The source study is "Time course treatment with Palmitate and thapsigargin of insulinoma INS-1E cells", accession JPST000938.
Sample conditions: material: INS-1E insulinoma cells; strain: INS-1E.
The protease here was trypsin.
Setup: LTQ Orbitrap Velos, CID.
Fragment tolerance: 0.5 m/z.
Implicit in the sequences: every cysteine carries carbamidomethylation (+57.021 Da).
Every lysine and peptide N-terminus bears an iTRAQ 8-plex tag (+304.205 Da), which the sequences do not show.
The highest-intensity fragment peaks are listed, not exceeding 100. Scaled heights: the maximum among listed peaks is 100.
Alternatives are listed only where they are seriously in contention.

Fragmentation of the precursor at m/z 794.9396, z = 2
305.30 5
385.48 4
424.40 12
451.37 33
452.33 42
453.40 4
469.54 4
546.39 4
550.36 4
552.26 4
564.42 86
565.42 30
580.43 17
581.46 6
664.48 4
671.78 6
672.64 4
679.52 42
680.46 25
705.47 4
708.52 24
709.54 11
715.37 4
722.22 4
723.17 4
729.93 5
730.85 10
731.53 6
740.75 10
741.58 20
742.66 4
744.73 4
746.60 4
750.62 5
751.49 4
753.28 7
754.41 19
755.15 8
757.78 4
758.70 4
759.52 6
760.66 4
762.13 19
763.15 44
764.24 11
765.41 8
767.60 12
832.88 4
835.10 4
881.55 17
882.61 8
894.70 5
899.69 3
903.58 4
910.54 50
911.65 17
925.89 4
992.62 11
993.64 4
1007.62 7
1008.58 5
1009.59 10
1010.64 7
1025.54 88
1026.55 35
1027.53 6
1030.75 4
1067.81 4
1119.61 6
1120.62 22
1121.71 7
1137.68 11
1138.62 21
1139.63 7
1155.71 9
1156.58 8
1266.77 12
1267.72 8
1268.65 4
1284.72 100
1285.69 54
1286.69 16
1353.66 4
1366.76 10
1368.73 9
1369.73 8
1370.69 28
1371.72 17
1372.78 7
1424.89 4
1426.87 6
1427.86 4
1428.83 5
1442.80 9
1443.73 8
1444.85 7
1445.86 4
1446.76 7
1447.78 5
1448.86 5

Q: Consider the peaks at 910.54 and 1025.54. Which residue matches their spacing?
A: The gap amounts to 115.00; the matching residue is aspartate (D) at residue mass 115.03.

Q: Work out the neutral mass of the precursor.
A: It comes to 1587.865 Da, via (m/z − 1.00728) × 2.

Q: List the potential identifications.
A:
1. FQQSDDLK	98%

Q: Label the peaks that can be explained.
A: y1+ 451.37, y2+ 564.42, y3+ 679.52, y5+ 881.55, y6+ 1009.59, y7+ 1137.68, b1+ 452.33, b2+ 580.43, b3+ 708.52, b5+ 910.54, b6+ 1025.54, b7+ 1138.62, y2-H2O+ 546.39, y6-NH3+ 992.62, y7-H2O+ 1119.61, b6-H2O+ 1007.62, a1+ 424.40, b7-H2O+ or y7-NH3+ 1120.62, b1+ iso1 453.40, y2+ iso1 565.42, b2+ iso1 581.46, b3+ iso1 709.54, y5+ iso1 882.61, b5+ iso1 911.65, y6-NH3+ iso1 993.64, y6+ iso1 1010.64, b6+ iso1 1026.55, b7+ iso1 1139.63